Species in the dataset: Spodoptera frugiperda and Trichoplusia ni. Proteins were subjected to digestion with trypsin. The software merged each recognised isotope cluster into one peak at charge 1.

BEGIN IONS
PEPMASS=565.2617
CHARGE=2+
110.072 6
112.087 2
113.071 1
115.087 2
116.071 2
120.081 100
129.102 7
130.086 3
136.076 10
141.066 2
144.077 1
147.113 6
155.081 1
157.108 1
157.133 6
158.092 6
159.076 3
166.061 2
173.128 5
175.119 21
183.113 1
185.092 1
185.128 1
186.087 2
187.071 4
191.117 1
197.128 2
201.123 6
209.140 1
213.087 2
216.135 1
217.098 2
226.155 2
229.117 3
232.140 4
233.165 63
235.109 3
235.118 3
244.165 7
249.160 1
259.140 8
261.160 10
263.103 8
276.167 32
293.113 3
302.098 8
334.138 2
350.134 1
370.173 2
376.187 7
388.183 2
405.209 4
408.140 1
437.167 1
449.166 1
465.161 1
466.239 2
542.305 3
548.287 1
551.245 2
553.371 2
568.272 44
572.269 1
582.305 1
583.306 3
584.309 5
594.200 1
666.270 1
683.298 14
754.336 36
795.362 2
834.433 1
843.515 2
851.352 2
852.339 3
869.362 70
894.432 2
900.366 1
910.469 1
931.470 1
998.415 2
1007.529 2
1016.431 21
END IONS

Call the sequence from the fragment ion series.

Charge 2+ and m/z 565.2617 put the neutral mass of the precursor at 1128.509 Da.

The y ladder begins at 19.018 (water plus a proton) and is read from the C-terminus:
y1 175.119: +156.101 = R
y2 276.167: +101.048 = T
y3 405.209: +129.042 = E
y4 568.272: +163.063 = Y
y5 683.298: +115.026 = D
y6 754.336: +71.038 = A
y7 869.362: +115.026 = D
y8 1016.431: +147.069 = F
Delta (MH+ - last y): 113.09 = L/I

The b ladder begins at 1.007 (a proton) and is read from the N-terminus:
b2 261.160: +260.153 = possibly F + L/I (order not shown)
b3 376.187: +115.027 = D

The peptide assignment is LFDADYETR, for which the calculated mass is 1128.509 Da. The masses do not tell L from I, so that choice is not read from the ladders.

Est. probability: 99%
Assigned peaks:
- 112.087: imm. R-17
- 120.081: imm. F
- 136.076: imm. Y
- 157.108: y1-18
- 158.092: y1-17
- 159.076: DA-28 internal
- 175.119: y1
- 187.071: DA internal
- 233.165: a2
- 235.109: FD-28 internal
- 259.140: y2-17
- 261.160: b2
- 263.103: FD internal
- 276.167: y2
- 293.113: YE internal
- 302.098: DAD internal
- 334.138: FDA internal
- 350.134: ADY internal
- 376.187: b3
- 388.183: y3-17
- 405.209: y3
- 408.140: DYE internal
- 449.166: FDAD internal
- 465.161: DADY internal
- 551.245: y4-17
- 568.272: y4
- 666.270: y5-17
- 683.298: y5
- 754.336: y6
- 851.352: y7-18
- 852.339: y7-17
- 869.362: y7
- 998.415: y8-18
- 1016.431: y8